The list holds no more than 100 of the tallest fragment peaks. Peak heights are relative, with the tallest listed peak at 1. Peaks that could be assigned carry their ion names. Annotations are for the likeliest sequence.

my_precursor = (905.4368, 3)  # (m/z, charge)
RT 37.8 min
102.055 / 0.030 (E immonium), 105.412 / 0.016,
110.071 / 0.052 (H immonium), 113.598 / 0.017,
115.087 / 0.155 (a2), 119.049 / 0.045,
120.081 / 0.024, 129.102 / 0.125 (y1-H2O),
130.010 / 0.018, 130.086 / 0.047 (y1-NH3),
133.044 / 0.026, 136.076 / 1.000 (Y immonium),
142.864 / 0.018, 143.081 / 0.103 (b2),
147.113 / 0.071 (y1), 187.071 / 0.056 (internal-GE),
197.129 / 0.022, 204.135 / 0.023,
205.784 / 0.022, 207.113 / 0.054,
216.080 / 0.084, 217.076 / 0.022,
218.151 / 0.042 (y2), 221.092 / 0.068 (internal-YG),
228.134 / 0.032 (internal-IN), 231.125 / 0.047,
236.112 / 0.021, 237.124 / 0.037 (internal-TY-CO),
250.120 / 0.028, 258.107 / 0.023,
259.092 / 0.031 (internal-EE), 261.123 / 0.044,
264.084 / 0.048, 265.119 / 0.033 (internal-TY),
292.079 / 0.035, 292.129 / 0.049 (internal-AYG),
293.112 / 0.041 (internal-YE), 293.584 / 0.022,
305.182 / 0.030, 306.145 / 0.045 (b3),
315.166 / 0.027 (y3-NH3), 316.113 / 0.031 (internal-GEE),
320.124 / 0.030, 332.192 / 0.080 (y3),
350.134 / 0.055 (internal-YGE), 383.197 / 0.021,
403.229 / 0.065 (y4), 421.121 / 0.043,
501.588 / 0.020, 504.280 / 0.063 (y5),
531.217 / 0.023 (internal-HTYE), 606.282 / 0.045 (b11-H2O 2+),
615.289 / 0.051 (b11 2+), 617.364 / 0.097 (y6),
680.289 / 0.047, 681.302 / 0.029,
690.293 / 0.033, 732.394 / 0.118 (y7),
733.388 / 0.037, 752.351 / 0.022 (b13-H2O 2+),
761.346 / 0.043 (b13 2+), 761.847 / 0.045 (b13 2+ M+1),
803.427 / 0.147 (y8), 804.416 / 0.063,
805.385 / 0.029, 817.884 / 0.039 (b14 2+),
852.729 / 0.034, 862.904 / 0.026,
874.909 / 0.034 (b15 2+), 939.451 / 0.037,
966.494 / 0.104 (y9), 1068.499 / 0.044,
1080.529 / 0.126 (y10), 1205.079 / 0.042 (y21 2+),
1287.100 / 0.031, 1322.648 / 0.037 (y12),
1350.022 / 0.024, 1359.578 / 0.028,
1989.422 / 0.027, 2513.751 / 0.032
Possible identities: {"AAYGEEELKHTYEINYADLTANAK": "99%"}
Modified residues: none | Elemental formula: C120H180N30O42 | Error: +0.5 ppm | Bonds covered: 15 of 23 | Neutral mass: 2713.289 Da | Residues the ladder does not order: G4-T11

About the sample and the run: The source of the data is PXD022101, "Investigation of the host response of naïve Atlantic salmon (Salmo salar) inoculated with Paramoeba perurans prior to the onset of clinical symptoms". organism=Salmo salar. Sample details: material: blood serum. Protein cleavage by trypsin. Data were collected with HCD fragmentation on Q Exactive.